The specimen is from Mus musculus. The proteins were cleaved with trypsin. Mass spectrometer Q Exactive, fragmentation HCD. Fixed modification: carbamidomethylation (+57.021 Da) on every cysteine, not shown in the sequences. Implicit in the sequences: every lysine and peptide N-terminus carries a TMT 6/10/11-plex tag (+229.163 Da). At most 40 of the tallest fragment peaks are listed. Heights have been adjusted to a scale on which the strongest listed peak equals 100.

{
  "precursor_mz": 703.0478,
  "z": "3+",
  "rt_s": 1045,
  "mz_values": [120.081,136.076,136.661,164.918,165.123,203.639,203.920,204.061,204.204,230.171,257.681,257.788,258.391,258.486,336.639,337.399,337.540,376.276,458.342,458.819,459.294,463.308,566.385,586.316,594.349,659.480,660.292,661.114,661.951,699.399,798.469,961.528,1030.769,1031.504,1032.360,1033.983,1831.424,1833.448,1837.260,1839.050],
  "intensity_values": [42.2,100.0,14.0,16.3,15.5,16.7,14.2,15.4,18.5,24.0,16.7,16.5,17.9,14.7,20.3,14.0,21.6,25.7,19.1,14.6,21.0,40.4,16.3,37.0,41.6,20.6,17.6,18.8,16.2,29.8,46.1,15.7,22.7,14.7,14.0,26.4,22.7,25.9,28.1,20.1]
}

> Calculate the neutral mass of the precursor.
It comes to 2106.122 Da, via (m/z − 1.00728) × 3.

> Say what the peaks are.
120.081  immonium F
136.076  immonium Y
230.171  whole tag
376.276  y1
463.308  y2
586.316  b4
594.349  y3
699.399  b5
798.469  b6
961.528  b7

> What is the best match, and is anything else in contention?
ANGNLVYFEYIMSK 99%

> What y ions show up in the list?
y1, y2 and y3.

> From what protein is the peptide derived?
Prolyl 4-hydroxylase subunit alpha-1 (P4ha1, Q60715), residues 241 to 254.